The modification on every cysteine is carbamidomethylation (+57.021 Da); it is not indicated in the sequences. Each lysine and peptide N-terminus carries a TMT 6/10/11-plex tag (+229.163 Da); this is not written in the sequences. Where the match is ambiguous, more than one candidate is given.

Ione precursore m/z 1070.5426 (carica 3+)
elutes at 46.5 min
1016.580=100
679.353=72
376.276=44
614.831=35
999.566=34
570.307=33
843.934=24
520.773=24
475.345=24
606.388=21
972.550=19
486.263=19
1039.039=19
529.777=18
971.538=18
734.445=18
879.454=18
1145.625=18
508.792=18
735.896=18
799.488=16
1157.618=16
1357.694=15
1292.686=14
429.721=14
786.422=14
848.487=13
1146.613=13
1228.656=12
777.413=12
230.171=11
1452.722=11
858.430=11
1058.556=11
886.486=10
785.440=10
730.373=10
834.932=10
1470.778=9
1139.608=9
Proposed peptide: AYHEQLSVAEITN(+0.98)ACFEPANQMVK, firm
Modified residues: deamidation on N13 | Intensity explained: 83% | Observed mass: 3208.606 Da
Assignments: 1016.580 is y7, 679.353 is b10^2, 376.276 is y1, 614.831 is b9^2, 570.307 is b8-H2O^2, 843.934 is b13^2, 520.773 is b7-H2O^2, 475.345 is y2, 606.388 is y3, 486.263 is b6^2, 529.777 is b7^2, 734.445 is y4, 879.454 is b14^2, 1145.625 is y8, 508.792 is y7^2, 735.896 is b11^2, 1157.618 is b8, 1357.694 is b10, 1292.686 is y9, 429.721 is b5^2, 786.422 is b12^2, 848.487 is y5, 1228.656 is b9, 777.413 is b12-H2O^2, 230.171 is intact tag, 1452.722 is y10, 858.430 is b5, 1058.556 is b7, 730.373 is b4, 834.932 is b13-H2O^2, 1470.778 is b11, 1139.608 is b8-H2O

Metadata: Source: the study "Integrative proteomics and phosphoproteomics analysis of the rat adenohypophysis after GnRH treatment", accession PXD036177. Sample species: Rattus norvegicus. Sample details: material: adenohypophysis; multiplexed conditions: negative control and GnRH (gonadorelin) treated. enzyme=trypsin. Measured on Q Exactive HF (HCD).